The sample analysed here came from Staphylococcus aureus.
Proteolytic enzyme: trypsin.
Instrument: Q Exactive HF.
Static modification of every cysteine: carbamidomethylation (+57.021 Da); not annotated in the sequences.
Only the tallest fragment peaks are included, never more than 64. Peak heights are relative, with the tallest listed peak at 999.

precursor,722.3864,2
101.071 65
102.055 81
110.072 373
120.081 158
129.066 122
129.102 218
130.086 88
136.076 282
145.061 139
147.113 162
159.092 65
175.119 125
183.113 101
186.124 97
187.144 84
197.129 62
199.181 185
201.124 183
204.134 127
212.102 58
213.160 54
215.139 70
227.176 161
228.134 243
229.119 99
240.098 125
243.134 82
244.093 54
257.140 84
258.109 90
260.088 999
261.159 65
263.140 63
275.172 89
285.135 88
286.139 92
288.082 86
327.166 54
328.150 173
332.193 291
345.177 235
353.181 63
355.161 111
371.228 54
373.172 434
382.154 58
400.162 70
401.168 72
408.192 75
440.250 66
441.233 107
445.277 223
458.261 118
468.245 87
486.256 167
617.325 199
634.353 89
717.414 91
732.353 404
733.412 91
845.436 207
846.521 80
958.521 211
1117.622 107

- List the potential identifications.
  SGDLILLN(deam)GDLGAGK
Match probability: 99%

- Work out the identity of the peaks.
  b3 at 260.088, b4 at 373.172, y8 at 732.353, y4 at 332.193, a4 at 345.177, y5 at 445.277, y1-H2O at 129.102, y10 at 958.521, y9 at 845.436, y7 at 617.325, int LI-CO at 199.181, int DL-CO at 201.124, b5 at 486.256, y1 at 147.113, int LI at 227.176, b2 at 145.061, y2 at 204.134, int GA at 129.066, a5 at 458.261, b4-H2O at 355.161, int DL at 229.119, y2-H2O at 186.124, int GDL at 286.139, y3 at 275.172, y1-NH3 at 130.086, b5-H2O at 468.245, int N(deam)GD at 288.082, int LN(deam)GD at 401.168, int GA-CO at 101.071